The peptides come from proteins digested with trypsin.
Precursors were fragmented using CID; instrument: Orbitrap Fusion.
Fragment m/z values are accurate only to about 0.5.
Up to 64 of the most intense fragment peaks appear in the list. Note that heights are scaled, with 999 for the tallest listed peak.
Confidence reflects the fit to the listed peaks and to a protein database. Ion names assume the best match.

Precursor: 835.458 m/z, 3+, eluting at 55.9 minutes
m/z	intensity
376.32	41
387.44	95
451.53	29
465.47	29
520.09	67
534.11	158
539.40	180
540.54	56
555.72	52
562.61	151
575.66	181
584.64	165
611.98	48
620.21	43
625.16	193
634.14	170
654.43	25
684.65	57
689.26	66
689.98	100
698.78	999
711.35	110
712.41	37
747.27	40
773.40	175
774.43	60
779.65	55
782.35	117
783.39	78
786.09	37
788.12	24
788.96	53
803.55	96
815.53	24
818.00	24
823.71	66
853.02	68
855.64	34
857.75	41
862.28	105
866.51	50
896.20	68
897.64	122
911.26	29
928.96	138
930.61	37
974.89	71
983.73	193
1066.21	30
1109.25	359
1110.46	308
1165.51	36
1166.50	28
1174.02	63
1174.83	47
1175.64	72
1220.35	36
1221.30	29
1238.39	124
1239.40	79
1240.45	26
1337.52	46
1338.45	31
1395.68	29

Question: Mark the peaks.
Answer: {"376.32": "y1 +K(+229.16)", "539.40": "y2 +Y", "654.43": "y3 +D", "711.35": "y4 +G", "782.35": "y5 +A", "911.26": "y6 +E", "1109.25": "y8 +PT", "1238.39": "y9 +E", "1337.52": "y10 +V", "866.51": "y14++", "773.40": "b3 +(+229.16)-K(+229.16)AD", "387.44": "b3++", "534.11": "b6++ +GVH", "584.64": "b7++ +T", "1395.68": "b9 +VE", "698.78": "b9++", "862.28": "b12++ +PTE", "897.64": "b13++ +A", "983.73": "b15++ +GD", "625.16": "b8-H2O++ or b8-NH3++", "634.14": "b8++ or y16-H2O+++", "540.54": "y2 isotope", "712.41": "y4 isotope", "774.43": "b3 isotope", "1239.40": "y9 isotope", "1338.45": "y10 isotope"}

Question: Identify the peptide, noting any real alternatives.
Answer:
  (+229.16)-K(+229.16)ADGVHTVEPTEAGDYK(+229.16) 0.99

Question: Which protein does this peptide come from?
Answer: Transmembrane emp24 domain-containing protein 1 (TMED1, Q13445), residues 88 to 104.

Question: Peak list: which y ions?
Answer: y1, y2, y3, y4, y5, y6, y8, y9, y10 and y14.

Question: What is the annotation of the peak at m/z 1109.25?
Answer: Ion: y8. m/z: 1109.25. Corresponds to the last 8 residues (PTEAGDYK), charge 1+.

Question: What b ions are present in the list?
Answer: b3, b6, b7, b9, b12, b13 and b15.